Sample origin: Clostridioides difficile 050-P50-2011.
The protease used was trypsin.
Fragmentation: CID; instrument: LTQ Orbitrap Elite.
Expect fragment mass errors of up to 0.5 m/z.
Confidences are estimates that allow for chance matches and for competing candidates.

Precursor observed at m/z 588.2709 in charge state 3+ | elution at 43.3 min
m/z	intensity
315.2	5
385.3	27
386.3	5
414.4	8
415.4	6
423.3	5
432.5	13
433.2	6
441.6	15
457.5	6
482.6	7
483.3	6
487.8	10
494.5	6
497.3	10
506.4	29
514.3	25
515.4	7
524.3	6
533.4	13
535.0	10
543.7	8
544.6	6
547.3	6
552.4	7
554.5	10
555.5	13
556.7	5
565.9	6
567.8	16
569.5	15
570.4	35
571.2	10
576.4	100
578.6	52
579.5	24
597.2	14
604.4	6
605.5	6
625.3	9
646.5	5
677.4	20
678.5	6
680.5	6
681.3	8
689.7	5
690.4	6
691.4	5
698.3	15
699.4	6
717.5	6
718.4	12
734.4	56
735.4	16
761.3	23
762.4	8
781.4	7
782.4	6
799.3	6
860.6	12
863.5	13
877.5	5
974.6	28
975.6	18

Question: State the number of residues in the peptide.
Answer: The peptide is 15 residues long.

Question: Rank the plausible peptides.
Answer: SAM(+15.99)QYTTTEGYEPLR 99%

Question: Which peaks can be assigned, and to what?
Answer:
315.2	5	?
385.3	27	y3
386.3	5	y3 isotope
414.4	8	?
415.4	6	?
423.3	5	?
432.5	13	y7^2
433.2	6	?
441.6	15	?
457.5	6	?
482.6	7	?
483.3	6	?
487.8	10	?
494.5	6	?
497.3	10	?
506.4	29	b9-H2O^2
514.3	25	y4
515.4	7	?
524.3	6	?
533.4	13	y9^2
535.0	10	?
543.7	8	b10^2
544.6	6	?
547.3	6	?
552.4	7	?
554.5	10	?
555.5	13	?
556.7	5	?
565.9	6	?
567.8	16	?
569.5	15	?
570.4	35	?
571.2	10	?
576.4	100	?
578.6	52	?
579.5	24	?
597.2	14	b5
604.4	6	?
605.5	6	?
625.3	9	b11^2
646.5	5	?
677.4	20	y5
678.5	6	y5 isotope
680.5	6	?
681.3	8	?
689.7	5	?
690.4	6	?
691.4	5	?
698.3	15	b6
699.4	6	b6 isotope
717.5	6	?
718.4	12	?
734.4	56	y6
735.4	16	y6 isotope
761.3	23	?
762.4	8	?
781.4	7	b7-H2O
782.4	6	?
799.3	6	b7
860.6	12	?
863.5	13	y7
877.5	5	?
974.6	28	?
975.6	18	?

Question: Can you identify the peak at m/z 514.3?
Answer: m/z 514.3 corresponds to y4, i.e. the last 4 residues (EPLR), charge 1+.

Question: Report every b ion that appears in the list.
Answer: b5, b6, b7, b10 and b11.

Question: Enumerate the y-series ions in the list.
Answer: y3, y4, y5, y6, y7 and y9.